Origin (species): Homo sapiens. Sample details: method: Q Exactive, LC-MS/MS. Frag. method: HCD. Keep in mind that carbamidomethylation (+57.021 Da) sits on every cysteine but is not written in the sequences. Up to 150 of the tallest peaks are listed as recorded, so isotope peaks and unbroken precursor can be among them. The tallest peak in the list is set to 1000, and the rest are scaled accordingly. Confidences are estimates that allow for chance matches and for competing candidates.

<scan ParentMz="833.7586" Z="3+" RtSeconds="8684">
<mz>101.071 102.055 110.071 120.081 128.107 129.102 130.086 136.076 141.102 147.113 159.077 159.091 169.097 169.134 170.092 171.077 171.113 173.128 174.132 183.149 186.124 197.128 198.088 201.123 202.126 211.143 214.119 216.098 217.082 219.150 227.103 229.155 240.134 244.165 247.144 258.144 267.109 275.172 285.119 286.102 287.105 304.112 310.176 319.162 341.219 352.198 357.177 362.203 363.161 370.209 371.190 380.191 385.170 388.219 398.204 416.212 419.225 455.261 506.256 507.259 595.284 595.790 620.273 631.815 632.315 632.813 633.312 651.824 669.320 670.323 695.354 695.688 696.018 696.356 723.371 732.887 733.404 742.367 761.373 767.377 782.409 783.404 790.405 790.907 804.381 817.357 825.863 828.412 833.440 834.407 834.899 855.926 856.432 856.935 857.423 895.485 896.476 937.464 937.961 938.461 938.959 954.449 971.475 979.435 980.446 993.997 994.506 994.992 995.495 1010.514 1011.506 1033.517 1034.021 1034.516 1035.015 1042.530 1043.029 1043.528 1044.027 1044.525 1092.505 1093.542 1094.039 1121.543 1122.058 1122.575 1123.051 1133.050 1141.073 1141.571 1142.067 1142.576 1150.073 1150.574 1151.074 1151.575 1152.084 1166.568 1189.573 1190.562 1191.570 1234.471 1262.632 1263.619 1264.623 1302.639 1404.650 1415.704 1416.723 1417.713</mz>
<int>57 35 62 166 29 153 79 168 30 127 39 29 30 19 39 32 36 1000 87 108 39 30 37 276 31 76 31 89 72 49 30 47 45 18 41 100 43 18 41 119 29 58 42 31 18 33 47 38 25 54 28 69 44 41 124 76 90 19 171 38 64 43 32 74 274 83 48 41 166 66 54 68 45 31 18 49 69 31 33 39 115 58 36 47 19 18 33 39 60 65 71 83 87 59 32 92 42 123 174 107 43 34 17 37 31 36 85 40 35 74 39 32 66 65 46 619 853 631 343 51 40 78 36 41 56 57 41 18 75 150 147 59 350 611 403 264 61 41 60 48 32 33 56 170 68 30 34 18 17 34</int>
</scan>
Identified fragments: y1 +K (147.113), y2 +Q (275.172), y3 +S (362.203), y4 +G (419.225), y5 +S (506.256), y6 +Y (669.320), y7 +L (782.409), y8 +I (895.485), y9 +D (1010.514), y13++ (732.887), y14++ +D (790.405), y15++ +M (855.926), y16++ +Y (937.464), y17++ +L (993.997), y18++ +P (1042.530), y21++ +GGT (1150.073), b2 +SL (201.123), b3 +G (258.144), b5 +GT (416.212), y1-H2O (129.102), y1-NH3 (130.086), y18-H2O++ (1033.517), y18-NH3++ (1034.021), y21-H2O++ (1141.073), y21-NH3++ (1141.571), b3-H2O (240.134), b5-H2O (398.204), a2 (173.128), a5 (388.219), GT internal (159.077), LG internal (171.113), PL-CO internal (183.149), SQ-H2O internal (198.088), PL internal (211.143), SQ internal (216.098), PLYMD internal (620.273), imm. Q (101.071), imm. Y (136.076), a2 isotope (174.132), b2 isotope (202.126), y5 isotope (507.259), y6 isotope (670.323), y14++ isotope (790.907), y15++ isotope (856.432), y15++ 2nd isotope (856.935), y16++ isotope (937.961), y16++ 2nd isotope (938.461), y16++ 3rd isotope (938.959), y18-NH3++ isotope (1034.516), y18-NH3++ 2nd isotope (1035.015), y18++ isotope (1043.029), y18++ 2nd isotope (1043.528), y18++ 3rd isotope (1044.027), y21-NH3++ isotope (1142.067), y21-NH3++ 2nd isotope (1142.576), y21++ isotope (1150.574), y21++ 2nd isotope (1151.074), y21++ 3rd isotope (1151.575)
Sequences that fit: {"SLGGTPLYMDRQGIDILYSGSQK": "very high, 99%"}
Mass error: +2.6 ppm; Matched intensity: 68%; From protein: Alanine--glyoxylate aminotransferase (AGXT, P21549); Species: Homo sapiens; Neutral mass: 2498.254 Da; Residues whose order the peaks leave open: S1-L2, G4-T5, R11-I14